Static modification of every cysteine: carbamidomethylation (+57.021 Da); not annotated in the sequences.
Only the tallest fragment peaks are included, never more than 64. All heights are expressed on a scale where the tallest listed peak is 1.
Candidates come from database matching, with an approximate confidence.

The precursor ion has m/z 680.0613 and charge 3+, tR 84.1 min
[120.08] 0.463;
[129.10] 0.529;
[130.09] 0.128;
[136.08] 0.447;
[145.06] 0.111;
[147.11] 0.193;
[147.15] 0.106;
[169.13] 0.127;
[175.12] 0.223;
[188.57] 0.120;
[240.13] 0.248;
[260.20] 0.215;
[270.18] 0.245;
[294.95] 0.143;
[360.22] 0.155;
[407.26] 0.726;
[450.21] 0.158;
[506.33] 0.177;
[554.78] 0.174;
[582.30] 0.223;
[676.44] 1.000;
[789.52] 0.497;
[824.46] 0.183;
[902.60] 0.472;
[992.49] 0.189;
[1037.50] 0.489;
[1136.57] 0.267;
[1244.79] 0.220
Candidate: GSLSASQYKDVILGLVFLK
ID confidence: 90%
Calculated monoisotopic mass: 2037.1510 Da | Mass error: +5.4 ppm | Share of listed intensity explained: 80% | Bonds covered: 10 of 18 | From protein: site-specific DNA-methyltransferase (adenine-specific) (hsdM, A0A654ZZN3) | Protein positions: 31-49 | Order not fixed by the main ion series: G1-S2, L3-Y8, K9-D10, G14-L15
Peak identities: 147.11: y_1 | 260.20: y_2 | 407.26: y_3 | 506.33: y_4 | 676.44: y_6 | 789.52: y_7 | 902.60: y_8 | 1244.79: y_11 | 145.06: b_2 | 1037.50: b_10 | 1136.57: b_11 | 129.10: y_1-H2O | 130.09: y_1-NH3 | 240.13: b_3-H2O | 270.18: GLV internal | 360.22: LVF internal | 120.08: imm F | 136.08: imm Y

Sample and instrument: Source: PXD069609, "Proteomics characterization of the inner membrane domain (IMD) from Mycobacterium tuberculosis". Organism(s): Mycobacterium tuberculosis TBR27. The sample: material: inner membrane domain fraction; medium: Middlebrook 7H9 with OADC. Digestion protease: trypsin. Analysis was carried out on Q Exactive.